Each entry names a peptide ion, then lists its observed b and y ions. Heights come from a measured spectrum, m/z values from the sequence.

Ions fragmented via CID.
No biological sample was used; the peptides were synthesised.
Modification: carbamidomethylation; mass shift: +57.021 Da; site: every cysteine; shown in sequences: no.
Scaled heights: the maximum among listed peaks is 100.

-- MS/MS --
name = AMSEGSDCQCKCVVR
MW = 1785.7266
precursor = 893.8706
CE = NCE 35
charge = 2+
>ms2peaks
{274.187, 3} "y2"
{290.117, 1} "b3"
{373.256, 7} "y3"
{419.159, 1} "b4"
{476.181, 4} "b5"
{533.286, 34} "y4"
{555.254, 10} "y8²⁺"
{612.768, 4} "y9²⁺"
{656.284, 10} "y10²⁺"
{661.381, 16} "y5"
{678.240, 15} "b7"
{684.794, 73} "y11²⁺"
{707.746, 2} "b12²⁺"
{749.316, 18} "y12²⁺"
{757.281, 1} "b13²⁺"
{792.832, 100} "y13²⁺"
{806.815, 2} "b14²⁺"
{821.412, 26} "y6"
{838.271, 2} "b8"
{858.352, 18} "y14²⁺"
{949.471, 13} "y7"
{966.329, 4} "b9"
{1109.501, 70} "y8"
{1126.360, 4} "b10"
{1224.528, 20} "y9"
{1254.455, 6} "b11"
{1311.560, 11} "y10"
{1368.582, 23} "y11"
{1414.485, 4} "b12"
{1497.624, 3} "y12"
{1513.554, 7} "b13"
{1584.656, 6} "y13"
{1612.622, 17} "b14"

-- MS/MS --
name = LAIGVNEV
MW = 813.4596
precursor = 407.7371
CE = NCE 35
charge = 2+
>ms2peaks
{118.086, 9} "y1"
{185.128, 50} "b2"
{568.345, 14} "b6"
{630.346, 36} "y6"
{697.388, 100} "b7"

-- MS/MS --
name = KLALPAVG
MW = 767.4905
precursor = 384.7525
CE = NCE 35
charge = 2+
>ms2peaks
{175.108, 5} "y2"
{297.702, 2} "b6²⁺"
{313.223, 1} "b3"
{343.198, 15} "y4"
{347.237, 100} "b7²⁺"
{426.307, 19} "b4"
{456.282, 2} "y5"
{594.397, 36} "b6"
{693.466, 5} "b7"

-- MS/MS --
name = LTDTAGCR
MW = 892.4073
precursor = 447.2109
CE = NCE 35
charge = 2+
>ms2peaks
{175.119, 7} "y1"
{215.139, 31} "b2"
{232.108, 2} "y4²⁺"
{330.166, 14} "b3"
{335.150, 4} "y2"
{340.145, 3} "y6²⁺"
{390.669, 6} "y7²⁺"
{392.171, 43} "y3"
{431.214, 54} "b4"
{463.208, 25} "y4"
{502.251, 17} "b5"
{559.272, 6} "b6"
{564.256, 14} "y5"
{679.283, 100} "y6"
{719.303, 4} "b7"
{780.331, 15} "y7"

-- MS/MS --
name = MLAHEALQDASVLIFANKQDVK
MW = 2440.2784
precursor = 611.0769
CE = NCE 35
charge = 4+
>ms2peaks
{244.473, 1} "y6³⁺"
{245.132, 3} "b2"
{246.181, 4} "y2"
{327.157, 1} "b6²⁺"
{354.870, 1} "y9³⁺"
{383.699, 6} "b7²⁺"
{392.564, 5} "y10³⁺"
{425.587, 2} "y11³⁺"
{447.729, 18} "b8²⁺"
{453.228, 1} "b4"
{454.598, 1} "y12³⁺"
{475.259, 5} "y8²⁺"
{478.277, 1} "y13³⁺"
{489.267, 1} "y4"
{505.242, 21} "b9²⁺"
{516.619, 2} "y14³⁺"
{531.801, 9} "y9²⁺"
{540.761, 9} "b10²⁺"
{559.305, 14} "y15³⁺"
{582.270, 4} "b5"
{584.277, 9} "b11²⁺"
{588.343, 23} "y10²⁺"
{597.000, 10} "y16³⁺"
{633.811, 2} "b12²⁺"
{637.877, 19} "y11²⁺"
{651.680, 4} "b18³⁺"
{653.308, 15} "b6"
{663.693, 1} "y18³⁺"
{681.393, 63} "y12²⁺"
{690.353, 6} "b13²⁺"
{694.366, 1} "b19³⁺"
{709.380, 6} "y19³⁺"
{716.912, 32} "y13²⁺"
{731.405, 2} "y6"
{732.709, 37} "b20³⁺"
{746.895, 3} "b14²⁺"
{765.732, 25} "b21³⁺"
{766.392, 19} "b7"
{770.753, 28} "y21³⁺"
{774.425, 100} "y14²⁺"
{802.442, 3} "y7"
{820.429, 1} "b15²⁺"
{838.454, 41} "y15²⁺"
{894.450, 4} "b8"
{930.515, 1} "y17²⁺"
{977.017, 1} "b18²⁺"
{1009.477, 1} "b9"

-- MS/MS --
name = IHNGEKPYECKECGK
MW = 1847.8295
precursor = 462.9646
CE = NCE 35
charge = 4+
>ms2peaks
{204.134, 1} "y2"
{251.150, 21} "b2"
{261.116, 2} "y6³⁺"
{340.180, 2} "b6²⁺"
{364.165, 5} "y3"
{365.193, 4} "b3"
{391.170, 63} "y6²⁺"
{422.215, 2} "b4"
{433.534, 3} "y10³⁺"
{452.884, 3} "b11³⁺"
{455.691, 1} "y7²⁺"
{476.548, 1} "y11³⁺"
{493.208, 8} "y4"
{495.555, 12} "y12³⁺"
{533.569, 73} "y13³⁺"
{534.759, 22} "b9²⁺"
{537.223, 9} "y8²⁺"
{549.241, 3} "b13³⁺"
{551.257, 16} "b5"
{568.249, 4} "b14³⁺"
{579.256, 100} "y14³⁺"
{585.750, 34} "y9²⁺"
{614.774, 3} "b10²⁺"
{621.302, 2} "y5"
{649.797, 4} "y10²⁺"
{678.822, 3} "b11²⁺"
{679.352, 5} "b6"
{743.343, 5} "b12²⁺"
{781.333, 2} "y6"
{799.851, 4} "y13²⁺"
{910.376, 2} "y7"

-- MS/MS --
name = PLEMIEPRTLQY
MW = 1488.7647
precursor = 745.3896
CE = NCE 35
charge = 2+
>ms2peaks
{211.144, 2} "b2"
{310.140, 2} "y2"
{340.187, 25} "b3"
{453.738, 2} "y7²⁺"
{471.227, 32} "b4"
{534.281, 2} "b9²⁺"
{584.311, 22} "b5"
{590.823, 2} "b10²⁺"
{640.321, 5} "y10²⁺"
{654.853, 46} "b11²⁺"
{680.373, 3} "y5"
{696.863, 1} "y11²⁺"
{713.354, 39} "b6"
{777.425, 100} "y6"
{810.407, 2} "b7"
{906.468, 64} "y7"
{966.508, 2} "b8"
{1019.552, 32} "y8"
{1067.555, 2} "b9"
{1150.593, 19} "y9"
{1180.639, 11} "b10"
{1279.635, 22} "y10"
{1308.698, 1} "b11"
{1392.719, 2} "y11"

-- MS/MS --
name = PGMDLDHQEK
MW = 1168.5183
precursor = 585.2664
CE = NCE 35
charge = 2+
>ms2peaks
{276.155, 7} "y2"
{286.122, 12} "b3"
{383.663, 11} "b7²⁺"
{385.196, 3} "y6²⁺"
{401.149, 54} "b4"
{404.214, 12} "y3"
{442.709, 7} "y7²⁺"
{447.692, 4} "b8²⁺"
{508.229, 30} "y8²⁺"
{512.214, 25} "b9²⁺"
{514.233, 17} "b5"
{536.740, 45} "y9²⁺"
{541.273, 100} "y4"
{629.260, 70} "b6"
{656.300, 44} "y5"
{766.319, 26} "b7"
{769.384, 60} "y6"
{884.411, 40} "y7"
{894.377, 22} "b8"
{1015.451, 15} "y8"
{1023.420, 39} "b9"
{1072.473, 24} "y9"